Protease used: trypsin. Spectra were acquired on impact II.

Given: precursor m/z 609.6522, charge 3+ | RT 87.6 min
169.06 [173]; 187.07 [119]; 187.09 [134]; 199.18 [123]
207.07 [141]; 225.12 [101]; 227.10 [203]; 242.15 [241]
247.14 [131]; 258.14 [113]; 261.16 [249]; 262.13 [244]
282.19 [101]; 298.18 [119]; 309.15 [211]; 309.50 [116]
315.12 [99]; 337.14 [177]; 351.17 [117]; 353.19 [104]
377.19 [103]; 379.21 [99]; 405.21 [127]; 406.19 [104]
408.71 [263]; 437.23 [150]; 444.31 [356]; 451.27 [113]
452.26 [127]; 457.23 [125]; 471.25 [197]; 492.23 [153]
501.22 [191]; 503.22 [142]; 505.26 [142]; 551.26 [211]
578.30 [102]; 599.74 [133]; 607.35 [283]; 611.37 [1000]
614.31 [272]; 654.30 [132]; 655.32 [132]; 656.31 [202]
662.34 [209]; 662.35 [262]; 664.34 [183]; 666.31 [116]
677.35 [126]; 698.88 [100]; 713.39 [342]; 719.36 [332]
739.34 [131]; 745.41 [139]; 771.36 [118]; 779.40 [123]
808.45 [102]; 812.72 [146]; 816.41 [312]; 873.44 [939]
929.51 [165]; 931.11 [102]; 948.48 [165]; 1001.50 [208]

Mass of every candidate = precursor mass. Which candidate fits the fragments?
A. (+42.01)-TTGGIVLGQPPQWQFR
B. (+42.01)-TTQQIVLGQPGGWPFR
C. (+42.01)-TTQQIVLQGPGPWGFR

C, that is, (+42.01)-TTQQIVLQGPGPWGFR. The number of matched b and y ions is 0 for A, 8 for B and 11 for C.

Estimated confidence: very strong
Marked peaks: 873.44 (y8), 713.39 (b6), 719.36 (y6), 816.41 (y7), 614.31 (b5), 408.71 (y7 2+), 662.34 (y5), 1001.50 (y9), 227.10 (b2-H2O), 471.25 (internal-TQQI), 501.22 (b4), 437.23 (y8 2+), 808.45 (b7-H2O), 379.21 (y3)